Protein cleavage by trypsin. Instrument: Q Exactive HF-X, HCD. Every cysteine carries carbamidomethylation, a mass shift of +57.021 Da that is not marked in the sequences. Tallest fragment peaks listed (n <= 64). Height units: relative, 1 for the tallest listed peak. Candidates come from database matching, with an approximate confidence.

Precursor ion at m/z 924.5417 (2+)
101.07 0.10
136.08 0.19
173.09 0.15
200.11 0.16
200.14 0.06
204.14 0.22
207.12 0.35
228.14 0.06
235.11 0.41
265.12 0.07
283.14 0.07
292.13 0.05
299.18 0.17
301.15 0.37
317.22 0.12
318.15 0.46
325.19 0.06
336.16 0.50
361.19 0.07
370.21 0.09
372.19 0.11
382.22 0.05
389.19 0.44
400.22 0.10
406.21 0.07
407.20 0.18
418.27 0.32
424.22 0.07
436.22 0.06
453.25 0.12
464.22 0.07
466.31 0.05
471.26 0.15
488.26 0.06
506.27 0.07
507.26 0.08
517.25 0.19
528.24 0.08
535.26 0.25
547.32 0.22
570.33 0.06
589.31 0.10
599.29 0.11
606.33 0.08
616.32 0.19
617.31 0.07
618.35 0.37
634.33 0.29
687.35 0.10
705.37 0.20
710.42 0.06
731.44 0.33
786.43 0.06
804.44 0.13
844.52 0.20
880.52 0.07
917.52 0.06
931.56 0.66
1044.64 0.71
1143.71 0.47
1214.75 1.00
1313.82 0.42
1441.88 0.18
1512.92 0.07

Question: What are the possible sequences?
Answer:
  AYTAQVAVLSILAETLGK (firm, 99%)

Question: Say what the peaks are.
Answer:
204.14,y2 +GK
317.22,y3 +L
418.27,y4 +T
547.32,y5 +E
618.35,y6 +A
731.44,y7 +L
844.52,y8 +I
931.56,y9 +S
1044.64,y10 +L
1143.71,y11 +V
1214.75,y12 +A
1313.82,y13 +V
1441.88,y14 +Q
1512.92,y15 +A
235.11,b2 +AY
336.16,b3 +T
407.20,b4 +A
535.26,b5 +Q
634.33,b6 +V
705.37,b7 +A
804.44,b8 +V
917.52,b9 +L
318.15,b3-H2O
389.19,b4-H2O
517.25,b5-H2O
616.32,b6-H2O
617.31,b6-NH3
687.35,b7-H2O
786.43,b8-H2O
207.12,a2
507.26,a5
173.09,internal TA
200.11,internal AQ
200.14,internal QV-CO
228.14,internal QV
265.12,internal YT
283.14,internal TAQ-H2O
299.18,internal AQV
301.15,internal TAQ
370.21,internal AQVA
400.22,internal TAQV
464.22,internal YTAQ
101.07,imm Q
136.08,imm Y

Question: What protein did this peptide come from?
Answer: Glutamine--fructose-6-phosphate aminotransferase [isomerizing] (glmS, A0A2X0QFP9, Brochothrix thermosphacta), residues 403 to 420.

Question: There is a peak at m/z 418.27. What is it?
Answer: m/z 418.27 is assigned as y4, that is, the last 4 residues (TLGK), charge 1+.

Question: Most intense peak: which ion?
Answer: That's y12 at m/z 1214.75, in other words the last 12 residues (AVLSILAETLGK), charge 1+.

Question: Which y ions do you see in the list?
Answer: y2, y3, y4, y5, y6, y7, y8, y9, y10, y11, y12, y13, y14 and y15.